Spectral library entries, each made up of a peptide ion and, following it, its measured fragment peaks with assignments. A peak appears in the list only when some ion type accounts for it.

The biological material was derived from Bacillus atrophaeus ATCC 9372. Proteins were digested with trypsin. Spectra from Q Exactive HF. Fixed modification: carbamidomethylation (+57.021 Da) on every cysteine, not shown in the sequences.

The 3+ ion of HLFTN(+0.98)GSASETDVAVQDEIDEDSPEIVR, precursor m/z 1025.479
274.1864	211	y2
343.1591	129	VQD internal
373.1335	131	QDE internal
514.2229	137	b10-18^2
613.3685	654	y5
631.2684	225	b12^2
700.3956	753	y6
758.3408	178	b7
815.4174	360	y7
829.3741	261	b8
916.4035	140	b9
944.4620	475	y8
1045.4537	233	b10
1059.4893	999	y9
1172.5742	555	y10
1261.5325	600	b12
1301.6093	305	y11
1343.5607	138	b13-17
1360.5844	404	b13
1416.6376	575	y12
1431.6346	554	b14
1526.6996	140	y13-18
1527.6627	299	y13-17
1530.6946	452	b15
1544.7046	399	y13
1643.7512	200	y14
1714.7871	183	y15
Confidence: probable, 90%

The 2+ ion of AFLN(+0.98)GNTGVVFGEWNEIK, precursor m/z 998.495
147.1125	186	y1
191.1174	587	a2
216.0969	102	NT internal
219.1124	673	b2
260.1969	122	y2
287.0976	127	N(+0.98)GN internal
430.1702	82	EWN internal
503.2832	213	y4
689.3606	339	y5
818.3992	123	y6
858.4026	164	b9-17
875.4247	752	b9
889.4353	156	y16^2
1005.4588	88	y8-17
1022.4918	886	y8
1103.5396	90	b11-18
1121.5581	999	b11
1220.6212	178	y10
1277.6532	596	y11
1378.6897	242	y12
1492.7234	168	y13
1549.7611	105	y14
1646.7734	87	y15-18
1647.7399	111	y15-17
1664.7817	302	y15
Confidence: secure, 98%